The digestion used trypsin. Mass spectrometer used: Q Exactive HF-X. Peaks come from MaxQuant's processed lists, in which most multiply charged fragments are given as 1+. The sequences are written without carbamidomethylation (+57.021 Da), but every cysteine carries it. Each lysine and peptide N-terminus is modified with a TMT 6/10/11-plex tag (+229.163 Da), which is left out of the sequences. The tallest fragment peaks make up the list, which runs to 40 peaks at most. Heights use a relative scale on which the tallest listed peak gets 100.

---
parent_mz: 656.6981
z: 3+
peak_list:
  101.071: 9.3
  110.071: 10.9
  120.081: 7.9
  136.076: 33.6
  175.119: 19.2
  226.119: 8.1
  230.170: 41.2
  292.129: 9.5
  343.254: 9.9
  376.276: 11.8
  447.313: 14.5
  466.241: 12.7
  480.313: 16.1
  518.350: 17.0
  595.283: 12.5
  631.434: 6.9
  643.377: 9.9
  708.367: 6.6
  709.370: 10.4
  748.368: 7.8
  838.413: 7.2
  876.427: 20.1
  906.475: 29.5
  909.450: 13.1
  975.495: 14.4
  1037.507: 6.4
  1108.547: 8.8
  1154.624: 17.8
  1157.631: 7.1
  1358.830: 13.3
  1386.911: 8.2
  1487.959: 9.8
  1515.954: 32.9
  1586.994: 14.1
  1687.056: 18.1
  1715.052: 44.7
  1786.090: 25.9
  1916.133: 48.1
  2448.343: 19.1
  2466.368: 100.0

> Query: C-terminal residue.
Lysine, K.

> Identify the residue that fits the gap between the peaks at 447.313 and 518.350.
Peak-to-peak difference 71.037; matches alanine (A), residue mass 71.037.

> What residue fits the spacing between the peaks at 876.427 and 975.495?
That is a gap of 99.068, so it matches valine (V) (residue mass 99.068).

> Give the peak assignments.
101.071	immonium Q
136.076	immonium Y
230.170	tag ion
376.276	y1
447.313	y2
518.350	y3
631.434	y4
748.368	b5
876.427	b6
975.495	b7

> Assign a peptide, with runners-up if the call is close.
1. NSTTDQVYQAIAAK | 99%